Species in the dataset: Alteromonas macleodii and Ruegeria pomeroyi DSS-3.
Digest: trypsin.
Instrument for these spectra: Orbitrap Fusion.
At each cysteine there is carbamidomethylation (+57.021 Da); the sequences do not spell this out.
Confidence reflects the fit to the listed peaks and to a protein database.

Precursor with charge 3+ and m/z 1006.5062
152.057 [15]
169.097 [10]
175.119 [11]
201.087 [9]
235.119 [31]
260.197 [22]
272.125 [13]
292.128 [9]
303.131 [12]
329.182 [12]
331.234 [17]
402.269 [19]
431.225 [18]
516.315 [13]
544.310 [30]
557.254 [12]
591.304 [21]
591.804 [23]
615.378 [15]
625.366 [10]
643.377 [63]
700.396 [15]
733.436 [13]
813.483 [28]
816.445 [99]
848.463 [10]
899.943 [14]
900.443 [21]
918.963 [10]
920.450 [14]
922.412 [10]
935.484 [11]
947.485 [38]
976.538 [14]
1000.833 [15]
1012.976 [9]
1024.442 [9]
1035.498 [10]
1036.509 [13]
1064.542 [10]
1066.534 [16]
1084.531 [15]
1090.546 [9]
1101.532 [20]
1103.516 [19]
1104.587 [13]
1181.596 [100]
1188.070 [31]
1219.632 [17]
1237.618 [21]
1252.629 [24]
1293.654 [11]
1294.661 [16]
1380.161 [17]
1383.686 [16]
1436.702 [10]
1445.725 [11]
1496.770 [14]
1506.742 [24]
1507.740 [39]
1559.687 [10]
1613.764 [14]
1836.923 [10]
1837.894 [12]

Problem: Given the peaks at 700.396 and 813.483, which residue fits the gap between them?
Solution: Gap of 113.087 observed, consistent with residue mass 113.084 for leucine or isoleucine (L/I).

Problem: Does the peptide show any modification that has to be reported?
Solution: No reportable modification.

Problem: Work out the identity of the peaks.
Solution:
y(11)	1181.596
y(8)	816.445
b(7)	643.377
y(9)	947.485
internal-PH	235.119
y(22)^2	1188.070
b(6)	544.310
b(9)	813.483
y(12)	1252.629
y(11)^2 iso1	591.804
y(2)	260.197
y(11)^2	591.304
y(23)^2	1237.618
y(17)^2 iso1	900.443
b(21)^2	1101.532
y(4)	402.269
b(5)	431.225
y(3)	331.234
b(12)	1219.632
y(10)-H2O	1066.534
y(13)	1383.686
a(7)	615.378
b(8)	700.396
precursor-NH3^3	1000.833
y(10)	1084.531
y(15)	1613.764
y(17)^2	899.943
b(10)	976.538
internal-EAA	272.125
a(6)	516.315
b(11)	1104.587
internal-SGAL	329.182
internal-SSGA	303.131
internal-PTSEAA	557.254
internal-AP	169.097
b(18)	1836.923
y(28)-NH3^2	1436.702
b(18)^2	918.963
b(7)-H2O	625.366
y(19)-NH3^2	1012.976
internal-EA	201.087
internal-YQ	292.128

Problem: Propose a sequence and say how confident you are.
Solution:
1. KSSGALVGLYQDGKTEMAPHMPTSEAALK (99%)

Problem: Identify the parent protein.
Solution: Polyamine ABC trasnporter, periplasmic polyamine-binding protein (SPO3473, Q5LMT9, Ruegeria pomeroyi), residues 302 to 330.

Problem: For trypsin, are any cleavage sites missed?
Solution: Yes: after K1 and K14 (2 in all).

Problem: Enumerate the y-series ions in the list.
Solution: y2, y3, y4, y8, y9, y10, y11, y12, y13, y15, y17, y22 and y23.